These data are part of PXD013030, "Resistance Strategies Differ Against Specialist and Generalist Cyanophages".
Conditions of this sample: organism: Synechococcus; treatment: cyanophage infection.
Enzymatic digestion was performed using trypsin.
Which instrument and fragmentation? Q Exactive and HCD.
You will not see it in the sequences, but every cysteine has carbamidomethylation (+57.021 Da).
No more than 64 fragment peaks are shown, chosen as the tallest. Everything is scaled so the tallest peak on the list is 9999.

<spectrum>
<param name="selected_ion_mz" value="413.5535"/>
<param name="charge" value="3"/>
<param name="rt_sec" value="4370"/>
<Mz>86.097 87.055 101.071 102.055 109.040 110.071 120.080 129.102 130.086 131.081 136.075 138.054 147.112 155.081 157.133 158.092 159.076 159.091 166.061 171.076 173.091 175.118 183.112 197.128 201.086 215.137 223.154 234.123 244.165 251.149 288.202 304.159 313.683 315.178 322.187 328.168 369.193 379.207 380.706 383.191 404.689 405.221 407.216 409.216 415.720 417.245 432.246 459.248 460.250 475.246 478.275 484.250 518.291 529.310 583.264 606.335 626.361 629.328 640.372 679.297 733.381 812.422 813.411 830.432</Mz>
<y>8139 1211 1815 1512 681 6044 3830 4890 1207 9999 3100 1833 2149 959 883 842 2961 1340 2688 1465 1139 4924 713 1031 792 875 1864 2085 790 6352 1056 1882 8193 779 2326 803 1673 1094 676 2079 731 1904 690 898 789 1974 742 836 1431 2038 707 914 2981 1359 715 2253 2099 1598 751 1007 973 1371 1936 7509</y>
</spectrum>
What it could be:
  SALHPSQTLER (99%)
Elemental formula: C52H87N17O18
Monoisotopic mass: 1237.6415 Da
Matched intensity: 55%
Bond coverage: 8 of 10
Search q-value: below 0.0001
Measured neutral mass: 1237.639 Da
Order taken from the database: S1-A2, S6-Q7
Fragment matches:
- 175.118: y_1
- 304.159: y_2
- 417.245: y_3
- 518.291: y_4
- 733.381: y_6
- 830.432: y_7
- 415.720: y_7^2
- 484.250: y_8^2
- 159.076: b_2
- 409.216: b_4
- 158.092: y_1-NH3
- 629.328: y_5-NH3
- 812.422: y_7-H2O
- 813.411: y_7-NH3
- 475.246: y_8-H2O^2
- 459.248: b_9-H2O^2
- 131.081: a_2
- 244.165: a_3
- 197.128: internal TL-H2O
- 215.137: internal TL
- 223.154: internal LH-CO
- 251.149: internal LH
- 322.187: internal ALH
- 86.097: immonium L/I
- 101.071: immonium Q
- 102.055: immonium E
- 110.071: immonium H